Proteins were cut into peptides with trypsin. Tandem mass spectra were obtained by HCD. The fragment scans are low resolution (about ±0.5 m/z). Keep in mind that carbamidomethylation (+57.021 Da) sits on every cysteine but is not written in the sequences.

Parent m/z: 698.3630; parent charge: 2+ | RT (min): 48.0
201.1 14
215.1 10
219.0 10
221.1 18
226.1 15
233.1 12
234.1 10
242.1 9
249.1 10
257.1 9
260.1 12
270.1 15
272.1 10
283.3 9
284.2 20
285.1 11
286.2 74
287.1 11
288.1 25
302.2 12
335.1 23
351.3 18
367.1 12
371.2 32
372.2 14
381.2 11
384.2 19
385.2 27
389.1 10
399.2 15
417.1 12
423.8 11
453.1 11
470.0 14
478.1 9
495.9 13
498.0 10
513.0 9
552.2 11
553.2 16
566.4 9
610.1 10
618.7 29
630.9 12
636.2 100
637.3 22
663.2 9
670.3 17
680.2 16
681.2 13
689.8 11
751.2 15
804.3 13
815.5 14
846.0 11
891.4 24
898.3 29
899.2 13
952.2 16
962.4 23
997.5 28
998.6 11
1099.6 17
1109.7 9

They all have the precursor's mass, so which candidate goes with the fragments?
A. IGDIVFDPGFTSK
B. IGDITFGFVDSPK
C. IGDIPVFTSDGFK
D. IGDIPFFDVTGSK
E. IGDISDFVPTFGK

Answer: A
Matches (b and y ions) = 9 for A, 3 for B, 6 for C, 5 for D and 4 for E.

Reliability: 99%
Explained peaks: {"335.1": "y3", "636.2": "y6", "751.2": "y7", "898.3": "y8", "997.5": "y9", "286.2": "b3", "399.2": "b4", "381.2": "b4-H2O", "371.2": "a4", "637.3": "y6 isotope", "899.2": "y8 isotope", "998.6": "y9 isotope"}